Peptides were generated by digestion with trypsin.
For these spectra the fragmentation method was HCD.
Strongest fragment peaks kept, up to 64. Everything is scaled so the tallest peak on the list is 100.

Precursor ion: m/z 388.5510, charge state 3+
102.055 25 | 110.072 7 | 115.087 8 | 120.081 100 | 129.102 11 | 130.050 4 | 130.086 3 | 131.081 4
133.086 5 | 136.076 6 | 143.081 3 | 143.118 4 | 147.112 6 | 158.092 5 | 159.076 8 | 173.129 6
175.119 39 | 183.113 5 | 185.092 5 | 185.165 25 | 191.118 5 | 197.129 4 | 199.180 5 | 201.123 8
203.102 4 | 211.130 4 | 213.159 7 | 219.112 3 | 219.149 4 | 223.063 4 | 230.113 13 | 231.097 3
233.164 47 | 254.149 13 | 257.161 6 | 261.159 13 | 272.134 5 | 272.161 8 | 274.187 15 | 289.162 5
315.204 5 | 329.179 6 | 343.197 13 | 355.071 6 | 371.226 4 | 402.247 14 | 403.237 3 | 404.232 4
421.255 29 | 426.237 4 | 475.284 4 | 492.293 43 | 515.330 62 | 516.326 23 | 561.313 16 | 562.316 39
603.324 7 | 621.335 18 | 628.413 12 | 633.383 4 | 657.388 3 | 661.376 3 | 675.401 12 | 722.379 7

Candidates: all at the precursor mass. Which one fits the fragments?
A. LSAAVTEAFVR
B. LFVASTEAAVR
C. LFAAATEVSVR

(A)
Matched ions (b and y): 10 for A, 3 for B and 4 for C.

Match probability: 99%
Fragment assignments: immonium E = 102.055, int(AA-CO) = 115.087, immonium F = 120.081, int(SA-CO) = 131.081, int(AA) = 143.081, y1-NH3 = 158.092, int(SA) = 159.076, a2 = 173.129, y1 = 175.119, b2-H2O = 183.113, int(AF-CO) = 191.118, b2 = 201.123, int(TE-CO) = 203.102, y3^2+ = 211.130, int(AF) = 219.112, int(SAA) = 230.113, int(TE) = 231.097, b3-H2O = 254.149, y2-NH3 = 257.161, b3 = 272.161, y2 = 274.187, a4 = 315.204, int(SAAV) = 329.179, b4 = 343.197, y3-NH3 = 404.232, y3 = 421.255, y4 = 492.293, y5-H2O = 603.324, y5 = 621.335, y6 = 722.379